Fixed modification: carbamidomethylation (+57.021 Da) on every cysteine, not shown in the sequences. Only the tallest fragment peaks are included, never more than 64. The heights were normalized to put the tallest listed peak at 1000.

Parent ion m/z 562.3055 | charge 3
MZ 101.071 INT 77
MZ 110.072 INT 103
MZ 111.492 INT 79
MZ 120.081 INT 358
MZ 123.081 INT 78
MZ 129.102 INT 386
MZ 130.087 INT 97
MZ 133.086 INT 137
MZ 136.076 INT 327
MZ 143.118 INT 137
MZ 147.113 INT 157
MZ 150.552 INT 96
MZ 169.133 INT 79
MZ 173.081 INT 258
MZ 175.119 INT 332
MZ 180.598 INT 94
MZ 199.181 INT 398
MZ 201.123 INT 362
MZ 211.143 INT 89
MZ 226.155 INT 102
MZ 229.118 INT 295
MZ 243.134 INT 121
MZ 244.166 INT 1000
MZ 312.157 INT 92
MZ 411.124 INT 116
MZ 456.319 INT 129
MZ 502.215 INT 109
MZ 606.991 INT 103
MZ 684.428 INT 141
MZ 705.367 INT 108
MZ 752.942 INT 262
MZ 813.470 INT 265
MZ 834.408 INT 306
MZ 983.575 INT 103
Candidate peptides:
* VEGTDVTGIEEVVIPK: secure, 99%
Modified residues: none | Formula: C74H125N17O27 | Cleavages seen: 8 of 15 | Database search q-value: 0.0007 | Order not shown by the fragments: V1-E2, G3-D5, V6-T7, G8-I9, E11-V12, V13-I14
Peak labels:
MZ 101.071 INT 77 [none]
MZ 110.072 INT 103 [none]
MZ 111.492 INT 79 [none]
MZ 120.081 INT 358 [none]
MZ 123.081 INT 78 [none]
MZ 129.102 INT 386 [y1-H2O]
MZ 130.087 INT 97 [y1-NH3]
MZ 133.086 INT 137 [none]
MZ 136.076 INT 327 [none]
MZ 143.118 INT 137 [none]
MZ 147.113 INT 157 [y1]
MZ 150.552 INT 96 [none]
MZ 169.133 INT 79 [none]
MZ 173.081 INT 258 [none]
MZ 175.119 INT 332 [none]
MZ 180.598 INT 94 [none]
MZ 199.181 INT 398 [none]
MZ 201.123 INT 362 [a2]
MZ 211.143 INT 89 [none]
MZ 226.155 INT 102 [y2-H2O]
MZ 229.118 INT 295 [b2]
MZ 243.134 INT 121 [none]
MZ 244.166 INT 1000 [y2]
MZ 312.157 INT 92 [none]
MZ 411.124 INT 116 [none]
MZ 456.319 INT 129 [y4]
MZ 502.215 INT 109 [b5]
MZ 606.991 INT 103 [none]
MZ 684.428 INT 141 [y6]
MZ 705.367 INT 108 [none]
MZ 752.942 INT 262 [none]
MZ 813.470 INT 265 [y7]
MZ 834.408 INT 306 [none]
MZ 983.575 INT 103 [y9]

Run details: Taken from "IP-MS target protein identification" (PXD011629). The sample: material: SDS-PAGE gel band of immunoprecipitate; treatment: immunoprecipitation with monoclonal antibody; extract: antibody pull-down, in-gel digest. Proteolysis was carried out with trypsin. Acquired with HCD fragmentation.